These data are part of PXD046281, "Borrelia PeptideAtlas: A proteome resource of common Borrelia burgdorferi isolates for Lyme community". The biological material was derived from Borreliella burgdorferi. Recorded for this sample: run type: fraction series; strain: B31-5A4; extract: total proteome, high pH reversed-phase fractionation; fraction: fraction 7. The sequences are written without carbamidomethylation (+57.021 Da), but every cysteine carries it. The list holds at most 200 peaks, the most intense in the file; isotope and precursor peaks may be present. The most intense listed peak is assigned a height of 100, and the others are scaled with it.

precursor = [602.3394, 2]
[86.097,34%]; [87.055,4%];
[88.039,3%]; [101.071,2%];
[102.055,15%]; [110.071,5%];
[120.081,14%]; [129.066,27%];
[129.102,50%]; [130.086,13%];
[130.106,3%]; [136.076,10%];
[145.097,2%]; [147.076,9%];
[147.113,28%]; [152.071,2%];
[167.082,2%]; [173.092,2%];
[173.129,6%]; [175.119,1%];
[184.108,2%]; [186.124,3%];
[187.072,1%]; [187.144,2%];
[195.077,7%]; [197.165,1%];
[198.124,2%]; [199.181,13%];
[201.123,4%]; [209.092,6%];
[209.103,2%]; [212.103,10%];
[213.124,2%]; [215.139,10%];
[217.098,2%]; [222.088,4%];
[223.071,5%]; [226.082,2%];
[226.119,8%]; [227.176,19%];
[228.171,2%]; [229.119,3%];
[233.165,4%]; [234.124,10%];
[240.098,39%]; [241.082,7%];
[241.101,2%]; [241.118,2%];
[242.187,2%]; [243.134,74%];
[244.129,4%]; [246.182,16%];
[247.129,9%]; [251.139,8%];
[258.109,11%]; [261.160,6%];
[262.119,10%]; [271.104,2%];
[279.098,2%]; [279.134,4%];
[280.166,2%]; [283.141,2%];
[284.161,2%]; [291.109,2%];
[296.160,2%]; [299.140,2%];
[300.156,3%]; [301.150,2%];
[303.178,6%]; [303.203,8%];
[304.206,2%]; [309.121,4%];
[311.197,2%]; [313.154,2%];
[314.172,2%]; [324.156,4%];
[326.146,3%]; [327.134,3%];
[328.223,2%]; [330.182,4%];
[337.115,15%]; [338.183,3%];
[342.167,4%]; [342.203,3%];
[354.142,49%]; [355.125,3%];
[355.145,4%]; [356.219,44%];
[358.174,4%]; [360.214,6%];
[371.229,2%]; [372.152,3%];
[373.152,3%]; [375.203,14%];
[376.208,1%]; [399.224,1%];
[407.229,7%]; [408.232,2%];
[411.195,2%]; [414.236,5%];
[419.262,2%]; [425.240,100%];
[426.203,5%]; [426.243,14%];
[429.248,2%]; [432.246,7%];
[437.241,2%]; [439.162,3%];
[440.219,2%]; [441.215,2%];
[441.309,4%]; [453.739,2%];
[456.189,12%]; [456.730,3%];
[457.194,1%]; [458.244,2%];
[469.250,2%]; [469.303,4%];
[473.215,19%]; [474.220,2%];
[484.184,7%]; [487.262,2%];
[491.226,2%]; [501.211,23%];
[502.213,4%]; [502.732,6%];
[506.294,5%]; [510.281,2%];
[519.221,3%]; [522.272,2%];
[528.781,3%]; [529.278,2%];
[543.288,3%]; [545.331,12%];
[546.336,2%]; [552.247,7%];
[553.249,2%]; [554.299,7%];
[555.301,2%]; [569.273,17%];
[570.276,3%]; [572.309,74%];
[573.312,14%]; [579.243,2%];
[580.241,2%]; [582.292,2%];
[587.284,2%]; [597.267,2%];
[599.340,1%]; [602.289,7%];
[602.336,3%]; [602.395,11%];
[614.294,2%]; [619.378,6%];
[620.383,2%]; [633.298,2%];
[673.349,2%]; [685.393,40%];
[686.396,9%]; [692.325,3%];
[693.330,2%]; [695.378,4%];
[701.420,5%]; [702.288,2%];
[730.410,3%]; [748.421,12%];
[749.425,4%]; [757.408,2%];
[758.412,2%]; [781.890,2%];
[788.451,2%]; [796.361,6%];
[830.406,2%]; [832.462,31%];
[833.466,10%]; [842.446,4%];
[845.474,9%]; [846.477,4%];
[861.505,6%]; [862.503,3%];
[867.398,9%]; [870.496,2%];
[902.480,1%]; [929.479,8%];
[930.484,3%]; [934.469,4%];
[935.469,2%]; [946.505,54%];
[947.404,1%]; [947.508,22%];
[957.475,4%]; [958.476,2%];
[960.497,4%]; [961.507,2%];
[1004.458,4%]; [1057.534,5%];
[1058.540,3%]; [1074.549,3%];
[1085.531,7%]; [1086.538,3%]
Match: KQNLISN(deam)EKK via the M+1 peak
Confidence in the match: 90%
Chemical formula: C51H91N15O18
Explained intensity: 20%
Measured neutral mass: 1202.664 Da (M+1 peak)
Residues the ladder does not order: I5-K9
Explained peaks: 86.097 is imm. L/I, 87.055 is imm. N, 101.071 is imm. Q, 102.055 is imm. E, 129.102 is y(1)-H2O, 130.086 is y(1)-NH3, 130.106 is y(1)-H2O iso1, 147.113 is y(1), 360.214 is y(6)++, 528.781 is b(9)++, 529.278 is b(9)++ iso1, 832.462 is y(7), 833.466 is y(7) iso1, 929.479 is y(8)-NH3, 930.484 is y(8)-NH3 iso1, 946.505 is y(8), 947.508 is y(8) iso1, 1057.534 is y(9)-NH3, 1058.540 is y(9)-NH3 iso1, 1074.549 is y(9)